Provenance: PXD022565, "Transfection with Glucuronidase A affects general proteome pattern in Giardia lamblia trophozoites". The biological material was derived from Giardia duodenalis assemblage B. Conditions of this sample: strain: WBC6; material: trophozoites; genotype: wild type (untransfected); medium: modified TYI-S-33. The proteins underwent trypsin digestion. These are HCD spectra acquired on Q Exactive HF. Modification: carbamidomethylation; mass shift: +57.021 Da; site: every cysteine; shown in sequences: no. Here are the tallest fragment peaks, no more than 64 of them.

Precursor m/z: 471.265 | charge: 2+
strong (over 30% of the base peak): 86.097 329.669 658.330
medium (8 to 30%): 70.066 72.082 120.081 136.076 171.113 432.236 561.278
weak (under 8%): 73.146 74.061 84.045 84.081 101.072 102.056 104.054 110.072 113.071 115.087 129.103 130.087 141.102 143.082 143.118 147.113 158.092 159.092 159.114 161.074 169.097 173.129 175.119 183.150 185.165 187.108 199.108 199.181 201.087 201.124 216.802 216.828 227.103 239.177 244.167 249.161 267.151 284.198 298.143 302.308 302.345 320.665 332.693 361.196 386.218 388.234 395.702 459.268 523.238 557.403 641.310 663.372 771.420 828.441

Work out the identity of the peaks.
86.097 [imm. L/I], 658.330 [y5], 329.669 [y5++], 70.066 [imm. P], 432.236 [y3], 171.113 [b2], 561.278 [y4], 175.119 [y1], 828.441 [y7], 199.108 [internal PE-CO], 227.103 [internal PE], 361.196 [y2], 84.045 [imm. E-H2O], 143.118 [a2], 102.056 [imm. E], 298.143 [internal PEA], 641.310 [y5-NH3], 159.092 [imm. W], 771.420 [y6], 201.087 [internal EA], 284.198 [b3], 320.665 [y5-H2O++], 386.218 [y6++], 158.092 [y1-NH3]

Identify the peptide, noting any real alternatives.
LGLPEAWR (confident, 99%)

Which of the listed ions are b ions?
b2 and b3.

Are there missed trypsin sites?
No site was missed.

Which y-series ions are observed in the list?
y1, y2, y3, y4, y5, y6 and y7.